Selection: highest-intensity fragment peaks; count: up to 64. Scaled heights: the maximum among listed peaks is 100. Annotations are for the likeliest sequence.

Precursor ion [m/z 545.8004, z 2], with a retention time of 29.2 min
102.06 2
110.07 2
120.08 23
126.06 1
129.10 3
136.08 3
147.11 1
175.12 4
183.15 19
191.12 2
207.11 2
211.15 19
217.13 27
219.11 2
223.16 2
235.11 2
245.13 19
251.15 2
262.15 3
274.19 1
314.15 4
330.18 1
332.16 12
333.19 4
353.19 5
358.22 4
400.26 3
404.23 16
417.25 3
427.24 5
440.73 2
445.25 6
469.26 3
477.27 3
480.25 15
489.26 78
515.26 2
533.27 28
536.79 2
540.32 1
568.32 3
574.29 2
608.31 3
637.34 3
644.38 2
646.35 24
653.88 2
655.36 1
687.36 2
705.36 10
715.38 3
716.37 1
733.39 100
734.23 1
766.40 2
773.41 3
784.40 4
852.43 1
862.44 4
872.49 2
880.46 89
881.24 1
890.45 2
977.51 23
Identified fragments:
y1 +R	175.12
y2 +S	262.15
y3 +A	333.19
y4 +A	404.23
y5 +E	533.27
y6 +L	646.35
y7 +S	733.39
y8 +F	880.46
y8(2+)	440.73
y9 +P	977.51
y9(2+)	489.26
b2 +LP	211.15
b3 +F	358.22
b4 +S	445.25
y5-H2O	515.26
y7-H2O	715.38
y8-H2O	862.44
y9-H2O(2+)	480.25
b4-H2O	427.24
b5-H2O	540.32
a2	183.15
a4	417.25
p-H2O(2+)	536.79
internal FS-CO	207.11
internal PF-CO	217.13
internal FS	235.11
internal PF	245.13
internal PFS-H2O	314.15
internal PFS	332.16
internal PFSLE	574.29
immonium E	102.06
immonium F	120.08
Assignment: LPFSLEAASR (confidence 0.99)
Calculated monoisotopic mass: 1089.5819 Da
Error: +4.0 ppm
Matched intensity: 88%
Protein: Iron-sulfur cluster-binding/ATPase domain protein (DVU_2104, Q72A93)
Location: 260-269
Taxon: Nitratidesulfovibrio vulgaris
Measured neutral mass: 1089.586 Da
Stretches of unproven order: none

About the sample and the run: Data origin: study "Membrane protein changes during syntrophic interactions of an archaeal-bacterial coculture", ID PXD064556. Organisms in this study: Nitratidesulfovibrio vulgaris str. Hildenborough and Methanococcus maripaludis S2. Experimental condition: material: whole cells; medium: CCMA medium, anaerobic, 37 °C; time: stationary phase. Protease: trypsin. For these measurements the instrument was Orbitrap Exploris 480 and fragmentation was done by HCD.